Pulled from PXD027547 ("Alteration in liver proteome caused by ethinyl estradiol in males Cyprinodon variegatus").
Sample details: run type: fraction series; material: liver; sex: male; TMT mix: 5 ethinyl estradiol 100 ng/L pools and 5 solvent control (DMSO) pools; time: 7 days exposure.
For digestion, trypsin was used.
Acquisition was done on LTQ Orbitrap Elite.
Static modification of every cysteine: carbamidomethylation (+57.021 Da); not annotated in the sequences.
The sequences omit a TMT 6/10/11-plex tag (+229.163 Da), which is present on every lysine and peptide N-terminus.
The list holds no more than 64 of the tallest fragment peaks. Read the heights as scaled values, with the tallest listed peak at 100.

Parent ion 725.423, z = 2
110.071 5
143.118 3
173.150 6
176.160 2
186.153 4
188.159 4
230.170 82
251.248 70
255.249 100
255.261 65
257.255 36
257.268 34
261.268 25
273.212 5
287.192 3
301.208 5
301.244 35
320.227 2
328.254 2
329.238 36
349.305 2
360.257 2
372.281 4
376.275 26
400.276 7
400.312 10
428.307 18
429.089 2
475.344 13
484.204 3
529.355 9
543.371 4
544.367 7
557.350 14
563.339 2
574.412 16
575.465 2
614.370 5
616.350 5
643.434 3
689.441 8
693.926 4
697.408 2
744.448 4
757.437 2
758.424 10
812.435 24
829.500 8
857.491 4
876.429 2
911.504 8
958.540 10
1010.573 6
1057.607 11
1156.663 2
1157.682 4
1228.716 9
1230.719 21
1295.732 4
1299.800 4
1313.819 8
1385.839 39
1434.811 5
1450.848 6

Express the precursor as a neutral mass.
The calculation (m/z − 1.00728) × 2 returns 1448.831 Da.

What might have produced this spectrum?
VVEGM[+15.9949]DVVK
Reliability: near certain, 99%

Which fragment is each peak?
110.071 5 unassigned
143.118 3 unassigned
173.150 6 unassigned
176.160 2 unassigned
186.153 4 unassigned
188.159 4 unassigned
230.170 82 intact tag
251.248 70 unassigned
255.249 100 unassigned
255.261 65 unassigned
257.255 36 unassigned
257.268 34 unassigned
261.268 25 unassigned
273.212 5 unassigned
287.192 3 unassigned
301.208 5 unassigned
301.244 35 a(1)
320.227 2 unassigned
328.254 2 unassigned
329.238 36 b(1)
349.305 2 unassigned
360.257 2 unassigned
372.281 4 unassigned
376.275 26 y(1)
400.276 7 unassigned
400.312 10 a(2)
428.307 18 b(2)
429.089 2 unassigned
475.344 13 y(2)
484.204 3 unassigned
529.355 9 a(3)
543.371 4 unassigned
544.367 7 unassigned
557.350 14 b(3)
563.339 2 unassigned
574.412 16 y(3)
575.465 2 unassigned
614.370 5 b(4)
616.350 5 unassigned
643.434 3 unassigned
689.441 8 y(4)
693.926 4 unassigned
697.408 2 b(5)-64
744.448 4 unassigned
757.437 2 unassigned
758.424 10 unassigned
812.435 24 b(6)-64
829.500 8 y(6)-64
857.491 4 unassigned
876.429 2 b(6)
911.504 8 b(7)-64
958.540 10 y(7)-64
1010.573 6 b(8)-64
1057.607 11 y(8)-64
1156.663 2 unassigned
1157.682 4 unassigned
1228.716 9 unassigned
1230.719 21 unassigned
1295.732 4 unassigned
1299.800 4 unassigned
1313.819 8 unassigned
1385.839 39 unassigned
1434.811 5 unassigned
1450.848 6 unassigned

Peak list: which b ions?
b1, b2, b3, b4 and b6.

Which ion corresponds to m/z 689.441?
m/z 689.441 is assigned as y(4), that is, the last 4 residues (DVVK), charge 1+.

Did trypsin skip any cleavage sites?
Missed cleavages: none.